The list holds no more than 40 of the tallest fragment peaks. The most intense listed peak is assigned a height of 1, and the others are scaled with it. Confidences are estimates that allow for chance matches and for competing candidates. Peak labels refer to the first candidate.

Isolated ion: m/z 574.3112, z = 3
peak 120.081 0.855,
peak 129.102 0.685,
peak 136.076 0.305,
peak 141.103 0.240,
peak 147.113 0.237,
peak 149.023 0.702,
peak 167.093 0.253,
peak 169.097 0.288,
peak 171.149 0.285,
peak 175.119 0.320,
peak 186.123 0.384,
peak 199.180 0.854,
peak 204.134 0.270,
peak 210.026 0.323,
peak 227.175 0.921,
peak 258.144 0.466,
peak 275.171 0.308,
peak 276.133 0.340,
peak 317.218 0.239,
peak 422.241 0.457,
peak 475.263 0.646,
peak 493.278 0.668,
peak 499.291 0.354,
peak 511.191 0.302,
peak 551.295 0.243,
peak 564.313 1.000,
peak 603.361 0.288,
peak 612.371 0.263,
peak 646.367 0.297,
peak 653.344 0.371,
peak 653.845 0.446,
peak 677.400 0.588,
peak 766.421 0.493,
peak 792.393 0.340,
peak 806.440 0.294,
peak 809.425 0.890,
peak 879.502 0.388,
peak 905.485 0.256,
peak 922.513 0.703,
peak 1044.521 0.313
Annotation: 120.081 imm. F, 129.102 a1, 147.113 y1, 258.144 y2-NH3, 275.171 y2, 422.241 y3, 475.263 y4-H2O, 493.278 y4, 499.291 b4, 564.313 y5, 612.371 b5, 677.400 y6, 806.440 y7, 1044.521 b9
Candidate sequences:
1. [Carbamidomethyl]-VVKDLSSEELAAFQK [45%]
2. VVK[Carbamidomethyl]DLSSEELAAFQK [15%]
3. VVKD[Carbamidomethyl]LSSEELAAFQK [10%]
4. something else [30%]
The fragments leave the site open.
Neutral mass: 1719.912 Da

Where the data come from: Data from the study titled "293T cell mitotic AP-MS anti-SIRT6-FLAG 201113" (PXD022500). The specimen is from Homo sapiens. Conditions of this sample: strain: HEK293T; material: cells; treatment: paclitaxel (mitotic arrest); time: mitosis; medium: DMEM with 10% fetal bovine serum; extract: anti-FLAG immunoprecipitation, in-gel digest. For digestion, trypsin was used. Instrument: Q Exactive HF, HCD.